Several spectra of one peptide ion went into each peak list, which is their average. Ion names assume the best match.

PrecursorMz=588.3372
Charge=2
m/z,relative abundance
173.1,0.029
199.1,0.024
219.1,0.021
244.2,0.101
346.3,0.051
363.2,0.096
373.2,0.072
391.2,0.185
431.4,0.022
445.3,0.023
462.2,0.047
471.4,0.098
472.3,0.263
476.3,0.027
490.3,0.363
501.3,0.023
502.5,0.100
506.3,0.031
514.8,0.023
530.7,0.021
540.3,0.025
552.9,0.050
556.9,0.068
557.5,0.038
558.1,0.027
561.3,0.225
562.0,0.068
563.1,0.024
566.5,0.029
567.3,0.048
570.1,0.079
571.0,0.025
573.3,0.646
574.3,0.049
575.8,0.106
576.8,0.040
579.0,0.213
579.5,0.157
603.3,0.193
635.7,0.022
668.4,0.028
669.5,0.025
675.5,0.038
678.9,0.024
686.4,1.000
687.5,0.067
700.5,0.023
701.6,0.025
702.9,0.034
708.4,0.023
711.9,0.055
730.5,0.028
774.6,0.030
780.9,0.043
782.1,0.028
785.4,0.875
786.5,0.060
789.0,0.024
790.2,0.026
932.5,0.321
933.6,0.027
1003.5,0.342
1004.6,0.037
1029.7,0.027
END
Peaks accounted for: 476.3 = y4+, 573.3 = y5+ +P, 686.4 = y6+ +I, 785.4 = y7+ +V, 932.5 = y8+ +F, 1003.5 = y9+ +A, 502.5 = y9++, 173.1 = b2+ +TA, 244.2 = b3+ +A, 391.2 = b4+ +F, 490.3 = b5+ +V, 603.3 = b6+ +I, 700.5 = b7+ +P, 668.4 = y6-H2O+, 373.2 = b4-H2O+, 472.3 = b5-H2O+, 363.2 = a4+, 462.2 = a5+, 579.5 = parent-H2O++, 574.3 = y5+ isotope, 687.5 = y6+ isotope, 786.5 = y7+ isotope, 933.6 = y8+ isotope, 1004.6 = y9+ isotope
Peptide call: TAAFVIPSLEK 0.99
Modifications: none
Calculated mass: 1174.6598 Da
Share of listed intensity explained: 73%
Backbone bonds with an ion: 6 of 10
Taxon: Schizosaccharomyces pombe

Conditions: Species sampled: Schizosaccharomyces pombe. These are CID spectra. The fragment scans are low resolution (about ±0.5 m/z).